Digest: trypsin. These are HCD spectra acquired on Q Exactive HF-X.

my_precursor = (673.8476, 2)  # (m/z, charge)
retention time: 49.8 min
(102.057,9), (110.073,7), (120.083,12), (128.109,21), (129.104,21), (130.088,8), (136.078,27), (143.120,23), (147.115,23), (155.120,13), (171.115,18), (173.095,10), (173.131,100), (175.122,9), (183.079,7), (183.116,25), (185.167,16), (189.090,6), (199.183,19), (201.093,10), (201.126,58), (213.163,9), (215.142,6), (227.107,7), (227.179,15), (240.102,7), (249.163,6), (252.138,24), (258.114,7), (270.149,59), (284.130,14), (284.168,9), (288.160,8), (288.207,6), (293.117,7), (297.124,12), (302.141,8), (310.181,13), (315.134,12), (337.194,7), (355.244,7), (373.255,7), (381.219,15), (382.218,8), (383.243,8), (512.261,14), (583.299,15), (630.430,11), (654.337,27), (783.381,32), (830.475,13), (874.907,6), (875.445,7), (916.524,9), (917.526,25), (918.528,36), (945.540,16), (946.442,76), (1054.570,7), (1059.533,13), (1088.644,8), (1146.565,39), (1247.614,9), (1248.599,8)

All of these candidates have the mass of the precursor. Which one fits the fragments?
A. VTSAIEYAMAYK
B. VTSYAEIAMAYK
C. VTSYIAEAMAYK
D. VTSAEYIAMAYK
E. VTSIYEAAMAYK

Answer E: VTSIYEAAMAYK. b and y ions with a match: 10 for A, 10 for B, 11 for C, 10 for D and 13 for E.

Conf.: 99%
Ions assigned: Imm-E 102.057, y1-H2O 129.104, y1-NH3 130.088, Imm-Y 136.078, y1 147.115, a2 173.131, b2-H2O 183.116, internal TS 189.090, b2 201.126, b3-H2O 270.149, b3 288.160, internal YE 293.117, y2 310.181, y3 381.219, y4 512.261, y5 583.299, y6 654.337, y7 783.381, y8 946.442, y9 1059.533, y10 1146.565, y11 1247.614